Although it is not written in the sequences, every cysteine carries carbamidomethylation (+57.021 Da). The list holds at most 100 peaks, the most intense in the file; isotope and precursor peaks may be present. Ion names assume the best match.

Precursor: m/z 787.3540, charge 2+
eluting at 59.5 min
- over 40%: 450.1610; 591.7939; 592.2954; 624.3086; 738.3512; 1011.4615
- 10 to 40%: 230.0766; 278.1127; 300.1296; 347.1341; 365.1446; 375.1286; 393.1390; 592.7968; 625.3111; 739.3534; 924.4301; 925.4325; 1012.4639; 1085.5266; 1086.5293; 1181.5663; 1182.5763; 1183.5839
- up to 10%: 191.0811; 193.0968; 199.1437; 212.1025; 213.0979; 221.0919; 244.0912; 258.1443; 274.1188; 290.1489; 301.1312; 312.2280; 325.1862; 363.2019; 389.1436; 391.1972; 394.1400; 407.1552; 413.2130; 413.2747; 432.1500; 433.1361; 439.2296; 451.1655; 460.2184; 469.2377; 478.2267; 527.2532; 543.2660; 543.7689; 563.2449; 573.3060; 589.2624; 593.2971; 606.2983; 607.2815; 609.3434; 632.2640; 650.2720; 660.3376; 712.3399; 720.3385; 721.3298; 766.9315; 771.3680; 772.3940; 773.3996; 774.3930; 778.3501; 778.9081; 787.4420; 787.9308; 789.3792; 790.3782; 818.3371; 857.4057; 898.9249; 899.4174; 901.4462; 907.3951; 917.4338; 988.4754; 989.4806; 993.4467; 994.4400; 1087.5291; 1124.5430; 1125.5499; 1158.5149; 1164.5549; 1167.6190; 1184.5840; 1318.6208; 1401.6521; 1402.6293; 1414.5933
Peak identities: 213.0979 [y2]; 300.1296 [y3]; 413.2130 [y4]; 527.2532 [y5]; 624.3086 [y6]; 738.3512 [y7]; 924.4301 [y8]; 1011.4615 [y9]; 1124.5430 [y10]; 1181.5663 [y11]; 1401.6521 [y13]; 230.0766 [b2]; 393.1390 [b3]; 450.1610 [b4]; 563.2449 [b5]; 650.2720 [b6]; 606.2983 [y6-H2O]; 607.2815 [y6-NH3]; 720.3385 [y7-H2O]; 721.3298 [y7-NH3]; 907.3951 [y8-NH3]; 993.4467 [y9-H2O]; 994.4400 [y9-NH3]; 375.1286 [b3-H2O]; 432.1500 [b4-H2O]; 632.2640 [b6-H2O]; 818.3371 [b7-H2O]; 365.1446 [a3]; 778.3501 [precursor-H2O 2+]; 193.0968 [internal GY-CO]; 212.1025 [internal NP]; 221.0919 [internal GY]; 258.1443 [internal GLS]; 274.1188 [internal SW]; 278.1127 [internal GYG]; 301.1312 [internal WN]; 325.1862 [internal PNL]; 391.1972 [internal GYGL]; 439.2296 [internal NPNL]; 469.2377 [internal PNLSG]; 394.1400 [b3 M+1]; 451.1655 [b4 M+1]; 625.3111 [y6 M+1]; 739.3534 [y7 M+1]; 925.4325 [y8 M+1]; 1012.4639 [y9 M+1]; 1125.5499 [y10 M+1]; 1182.5763 [y11 M+1]; 1183.5839 [y11 M+2]; 1184.5840 [y11 M+3]
Suggested sequence: [+43.0058]-EGYGLSWNPNLSGH
Estimated probability: 0.99
Calculated mass: 1572.6957 Da; Error: -1.4 ppm; Backbone bonds with an ion: 12 of 13; Taxon: Homo sapiens; Precursor neutral mass: 1572.693 Da

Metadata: The sample is from Homo sapiens. Frag. method: HCD.